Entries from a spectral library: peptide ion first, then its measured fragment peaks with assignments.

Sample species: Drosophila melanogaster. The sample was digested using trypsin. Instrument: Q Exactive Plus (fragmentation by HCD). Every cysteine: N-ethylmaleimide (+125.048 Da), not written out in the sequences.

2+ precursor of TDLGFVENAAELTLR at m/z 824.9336
MZ 115.087 INT 7
MZ 120.081 INT 70 "Imm-F"
MZ 129.103 INT 39
MZ 130.065 INT 10
MZ 130.086 INT 9
MZ 136.076 INT 27
MZ 147.113 INT 18
MZ 159.092 INT 14
MZ 169.134 INT 7
MZ 171.113 INT 9 "internal LG"
MZ 174.055 INT 7
MZ 175.119 INT 27 "y1"
MZ 183.149 INT 8
MZ 185.165 INT 7
MZ 198.087 INT 7
MZ 199.181 INT 13
MZ 200.140 INT 7
MZ 201.124 INT 13 "internal DL-CO"
MZ 205.098 INT 9 "internal GF"
MZ 215.139 INT 7 "internal LT"
MZ 217.082 INT 27 "b2"
MZ 219.149 INT 7
MZ 227.176 INT 9
MZ 229.118 INT 10 "internal DL"
MZ 233.165 INT 15
MZ 260.197 INT 7
MZ 261.159 INT 8
MZ 268.166 INT 7
MZ 286.140 INT 9 "internal DLG"
MZ 288.134 INT 17
MZ 288.204 INT 11 "y2"
MZ 318.182 INT 12 "internal LGF"
MZ 330.166 INT 11 "b3"
MZ 369.177 INT 11 "b4-H2O"
MZ 387.187 INT 20 "b4"
MZ 389.252 INT 18 "y3"
MZ 429.144 INT 7
MZ 502.335 INT 19 "y4"
MZ 506.261 INT 13 "a5"
MZ 516.246 INT 11 "b5-H2O"
MZ 534.257 INT 22 "b5"
MZ 545.330 INT 7
MZ 615.316 INT 9 "b6-H2O"
MZ 631.378 INT 15 "y5"
MZ 633.325 INT 8 "b6"
MZ 702.415 INT 34 "y6"
MZ 771.445 INT 7
MZ 773.452 INT 20 "y7"
MZ 793.384 INT 41
MZ 815.446 INT 9
MZ 887.495 INT 40 "y8"
MZ 902.491 INT 10
MZ 947.453 INT 7 "b9"
MZ 972.541 INT 16
MZ 998.531 INT 10 "y9-H2O"
MZ 1016.538 INT 100 "y9"
MZ 1067.544 INT 7
MZ 1072.588 INT 12
MZ 1080.502 INT 9
MZ 1115.606 INT 82 "y10"
MZ 1262.678 INT 20 "y11"
MZ 1319.698 INT 39 "y12"
MZ 1379.723 INT 7
MZ 1393.644 INT 7
Confidence: 99%

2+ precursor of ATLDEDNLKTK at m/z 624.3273
MZ 97.168 INT 11
MZ 97.172 INT 10
MZ 101.071 INT 11
MZ 102.056 INT 5 "Imm-E"
MZ 110.072 INT 6
MZ 127.087 INT 5
MZ 129.102 INT 19 "y1-H2O"
MZ 136.076 INT 5
MZ 141.102 INT 8
MZ 145.097 INT 16 "a2"
MZ 147.113 INT 10 "y1"
MZ 161.092 INT 11
MZ 167.056 INT 20
MZ 169.097 INT 12
MZ 171.076 INT 5
MZ 173.092 INT 22 "b2"
MZ 175.119 INT 10
MZ 189.087 INT 9
MZ 197.128 INT 13
MZ 213.087 INT 5
MZ 215.139 INT 10
MZ 221.084 INT 8
MZ 224.559 INT 6
MZ 225.043 INT 22
MZ 239.095 INT 100
MZ 248.161 INT 6 "y2"
MZ 268.165 INT 10 "b3-H2O"
MZ 281.050 INT 5
MZ 286.103 INT 17
MZ 295.103 INT 46
MZ 298.140 INT 8
MZ 299.062 INT 23
MZ 304.113 INT 10
MZ 313.114 INT 9
MZ 369.122 INT 23
MZ 372.158 INT 8
MZ 376.256 INT 7 "y3"
MZ 390.198 INT 5
MZ 397.183 INT 5
MZ 424.229 INT 6 "y7^2"
MZ 462.732 INT 5
MZ 471.736 INT 49
MZ 482.272 INT 5
MZ 503.257 INT 8
MZ 510.267 INT 15
MZ 529.249 INT 9
MZ 538.285 INT 22 "y9^2"
MZ 574.294 INT 18
MZ 588.810 INT 6 "y10^2"
MZ 595.356 INT 6
MZ 603.380 INT 5 "y5"
MZ 605.339 INT 5
MZ 615.322 INT 10 "prec-H2O^2"
MZ 645.332 INT 28
MZ 702.353 INT 6
MZ 702.684 INT 5
MZ 718.411 INT 4 "y6"
MZ 774.375 INT 27
MZ 845.409 INT 13
MZ 847.447 INT 10 "y7"
MZ 942.463 INT 29
MZ 962.479 INT 24 "y8"
MZ 1058.490 INT 6
MZ 1075.561 INT 20 "y9"
Confidence: 99%

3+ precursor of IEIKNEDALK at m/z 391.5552
MZ 84.045 INT 5 "Imm-E-H2O"
MZ 84.081 INT 14 "Imm-K-NH3"
MZ 86.097 INT 100 "Imm-L/I"
MZ 97.169 INT 2
MZ 101.071 INT 2
MZ 102.055 INT 4 "Imm-E"
MZ 110.072 INT 3
MZ 113.133 INT 2
MZ 120.081 INT 3
MZ 129.102 INT 30 "y1-H2O"
MZ 130.086 INT 11 "y1-NH3"
MZ 136.076 INT 7
MZ 147.113 INT 19 "y1"
MZ 149.024 INT 58
MZ 155.118 INT 2
MZ 157.134 INT 3
MZ 158.093 INT 2
MZ 167.034 INT 18
MZ 175.119 INT 7
MZ 197.129 INT 3
MZ 199.181 INT 3
MZ 215.139 INT 16 "a2"
MZ 227.175 INT 2
MZ 242.187 INT 2 "y2-H2O"
MZ 243.134 INT 6 "b2"
MZ 246.182 INT 2
MZ 249.656 INT 3
MZ 260.197 INT 2 "y2"
MZ 276.101 INT 2
MZ 276.167 INT 2
MZ 279.159 INT 3
MZ 326.195 INT 3
MZ 331.234 INT 4 "y3"
MZ 334.708 INT 2
MZ 339.701 INT 2
MZ 356.070 INT 4
MZ 359.219 INT 6
MZ 363.199 INT 15
MZ 370.215 INT 2
MZ 382.722 INT 7
MZ 385.225 INT 2
MZ 400.711 INT 2 "y7-NH3^2"
MZ 409.225 INT 10 "y7^2"
MZ 446.261 INT 2 "y4"
MZ 455.266 INT 2
MZ 465.767 INT 9 "y8^2"
MZ 473.259 INT 3
MZ 476.283 INT 11
MZ 498.304 INT 3
MZ 499.301 INT 2
MZ 506.334 INT 2
MZ 512.771 INT 2
MZ 520.796 INT 3
MZ 521.283 INT 18 "y9-H2O^2"
MZ 529.802 INT 11
MZ 530.297 INT 5
MZ 565.311 INT 1
MZ 577.332 INT 2
MZ 595.319 INT 2
MZ 674.384 INT 2
MZ 678.394 INT 3
MZ 689.347 INT 11 "y6"
MZ 696.405 INT 3
MZ 817.442 INT 7 "y7"
Confidence: 99%

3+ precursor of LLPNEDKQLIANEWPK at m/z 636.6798
MZ 136.076 INT 33
MZ 147.113 INT 18 "y1"
MZ 157.134 INT 9
MZ 159.076 INT 5
MZ 159.092 INT 6 "Imm-W"
MZ 169.133 INT 6
MZ 175.119 INT 12
MZ 199.181 INT 72 "a2"
MZ 207.113 INT 10 "y3-NH3^2"
MZ 212.103 INT 7 "internal PN"
MZ 224.262 INT 6
MZ 226.155 INT 5 "y2-H2O"
MZ 227.176 INT 23 "b2"
MZ 244.166 INT 40 "y2"
MZ 310.176 INT 8
MZ 314.153 INT 16
MZ 315.129 INT 5 "internal ANE"
MZ 341.146 INT 7 "internal PNE"
MZ 347.661 INT 7
MZ 356.667 INT 5
MZ 399.212 INT 20
MZ 413.208 INT 8
MZ 430.245 INT 11 "y3"
MZ 447.242 INT 6
MZ 455.753 INT 14
MZ 456.173 INT 10 "internal PNED"
MZ 457.246 INT 6
MZ 497.308 INT 5
MZ 555.614 INT 9
MZ 561.290 INT 55 "y14^3"
MZ 584.267 INT 9 "internal PNEDK"
MZ 602.849 INT 7
MZ 624.023 INT 8
MZ 630.026 INT 8
MZ 671.361 INT 6 "y11^2"
MZ 673.332 INT 16 "y5"
MZ 675.886 INT 10
MZ 676.386 INT 11
MZ 683.553 INT 5
MZ 694.317 INT 5
MZ 711.373 INT 6
MZ 712.324 INT 8 "internal PNEDKQ"
MZ 735.884 INT 7 "y12^2"
MZ 744.367 INT 58 "y6"
MZ 746.889 INT 7
MZ 772.408 INT 7
MZ 784.392 INT 5 "y13-NH3^2"
MZ 792.905 INT 15 "y13^2"
MZ 804.436 INT 5
MZ 814.417 INT 5
MZ 825.410 INT 11
MZ 832.920 INT 11
MZ 841.430 INT 100 "y14^2"
MZ 853.493 INT 7
MZ 857.454 INT 29 "y7"
MZ 928.445 INT 8
MZ 929.443 INT 26
MZ 938.494 INT 9 "b8"
MZ 970.535 INT 14 "y8"
MZ 1098.591 INT 6 "y9"
MZ 1156.492 INT 6
MZ 1157.502 INT 19
MZ 1438.705 INT 5
MZ 1692.826 INT 5
Confidence: 99%